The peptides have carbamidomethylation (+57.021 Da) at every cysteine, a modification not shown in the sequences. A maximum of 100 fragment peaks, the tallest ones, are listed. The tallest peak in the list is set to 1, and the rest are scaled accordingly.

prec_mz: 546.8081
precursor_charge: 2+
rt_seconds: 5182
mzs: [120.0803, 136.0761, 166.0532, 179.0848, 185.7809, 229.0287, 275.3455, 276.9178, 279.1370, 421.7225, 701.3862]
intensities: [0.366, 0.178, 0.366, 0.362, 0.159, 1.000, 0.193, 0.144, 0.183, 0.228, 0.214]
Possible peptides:
1. KLSSWVLLM(ox) - high
Chemical formula: C51H85N11O13S
Calculated monoisotopic mass: 1091.6049 Da
Intensity explained: 23%
From protein: Alpha-1-antitrypsin (SERPINA1, P01009)
Protein positions: 258-266
Precursor neutral mass: 1091.602 Da
Order not shown by the fragments: K1-V6
Interpreted peaks: {"y1": 166.0532, "y2": 279.1370, "b6": 701.3862}

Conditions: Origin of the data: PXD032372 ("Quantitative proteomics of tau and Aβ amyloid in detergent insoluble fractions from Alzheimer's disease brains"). The biological material was derived from Homo sapiens. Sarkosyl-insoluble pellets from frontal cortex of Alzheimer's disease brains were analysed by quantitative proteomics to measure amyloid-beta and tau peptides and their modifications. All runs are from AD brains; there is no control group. Experimental condition: material: frontal cortex; clinical group: Alzheimer's disease. Digestion of the proteins employed Lys-N. Acquisition: HCD on Orbitrap Eclipse.